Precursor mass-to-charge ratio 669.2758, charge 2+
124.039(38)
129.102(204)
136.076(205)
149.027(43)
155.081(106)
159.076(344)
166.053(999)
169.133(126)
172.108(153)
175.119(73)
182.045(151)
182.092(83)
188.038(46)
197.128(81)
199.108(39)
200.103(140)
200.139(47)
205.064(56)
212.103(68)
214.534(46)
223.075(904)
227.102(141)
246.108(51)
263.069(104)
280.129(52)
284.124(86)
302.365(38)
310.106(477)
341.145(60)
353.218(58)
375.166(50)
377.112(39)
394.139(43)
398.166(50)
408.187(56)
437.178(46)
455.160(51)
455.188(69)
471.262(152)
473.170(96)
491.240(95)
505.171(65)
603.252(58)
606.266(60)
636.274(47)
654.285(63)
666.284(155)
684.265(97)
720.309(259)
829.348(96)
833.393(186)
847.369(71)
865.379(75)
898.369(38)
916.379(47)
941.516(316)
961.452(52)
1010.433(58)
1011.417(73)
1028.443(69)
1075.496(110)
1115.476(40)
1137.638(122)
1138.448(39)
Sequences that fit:
1. QAPEGGGGPNYSGM[+15.9949], probability 90%
Modifications: oxidation on M14 | Calculated mass: 1336.5354 Da | Error: +1.2 ppm | Cleavages seen: 6 of 13 | Precursor neutral mass: 1336.537 Da | Specificity: one end was not made by the enzyme
Peaks accounted for: 136.08 immonium Y, 155.08 internal GP, 159.08 y2-64, 166.05 y1, 172.11 a2, 182.09 b2-18, 199.11 internal PE-28, 200.10 b2, 205.06 y2-18, 212.10 internal PN, 223.08 y2, 227.10 internal PE, 246.11 y3-64, 280.13 b3-17, 284.12 internal PEG, 310.11 y3, 341.15 internal PEGG, 375.17 internal PNY, 398.17 internal PEGGG, 408.19 b4-18, 455.16 y4-18, 455.19 internal PEGGGG, 473.17 y4, 636.27 b8-18, 654.29 b8, 684.27 y6, 847.37 b10-18, 865.38 b10, 1010.43 b11-18, 1011.42 b11-17, 1028.44 b11, 1115.48 b12, 1138.45 y12

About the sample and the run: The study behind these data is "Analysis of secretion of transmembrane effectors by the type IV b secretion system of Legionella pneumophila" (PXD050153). The sample is from Legionella pneumophila. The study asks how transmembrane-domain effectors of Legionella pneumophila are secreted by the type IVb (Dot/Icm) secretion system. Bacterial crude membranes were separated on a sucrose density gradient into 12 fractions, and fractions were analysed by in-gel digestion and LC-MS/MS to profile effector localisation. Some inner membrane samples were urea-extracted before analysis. Digest: trypsin. The mass spectrometer used was Q Exactive, with HCD as the fragmentation method.